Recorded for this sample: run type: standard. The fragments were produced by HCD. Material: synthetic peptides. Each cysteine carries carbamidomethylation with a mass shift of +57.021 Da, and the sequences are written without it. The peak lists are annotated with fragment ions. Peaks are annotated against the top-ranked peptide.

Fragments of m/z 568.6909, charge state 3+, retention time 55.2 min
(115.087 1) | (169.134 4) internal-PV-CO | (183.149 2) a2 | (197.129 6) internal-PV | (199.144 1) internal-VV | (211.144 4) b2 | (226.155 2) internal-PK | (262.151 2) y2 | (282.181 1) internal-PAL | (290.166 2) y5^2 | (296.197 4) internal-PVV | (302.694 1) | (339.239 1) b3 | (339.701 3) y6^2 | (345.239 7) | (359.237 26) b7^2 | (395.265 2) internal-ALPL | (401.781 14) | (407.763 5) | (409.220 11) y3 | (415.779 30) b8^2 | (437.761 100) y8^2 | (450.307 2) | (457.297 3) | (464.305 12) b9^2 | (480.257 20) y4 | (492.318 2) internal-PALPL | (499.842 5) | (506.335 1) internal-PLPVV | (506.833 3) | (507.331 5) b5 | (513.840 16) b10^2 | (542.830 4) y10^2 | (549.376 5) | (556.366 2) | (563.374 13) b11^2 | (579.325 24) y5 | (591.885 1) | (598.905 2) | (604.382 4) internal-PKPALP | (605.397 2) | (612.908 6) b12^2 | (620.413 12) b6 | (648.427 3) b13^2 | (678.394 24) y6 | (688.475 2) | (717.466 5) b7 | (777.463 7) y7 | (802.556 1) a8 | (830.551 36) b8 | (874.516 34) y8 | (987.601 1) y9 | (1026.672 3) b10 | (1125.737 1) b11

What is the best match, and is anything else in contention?
1) LPKPALPLPVVVAFSR (confident)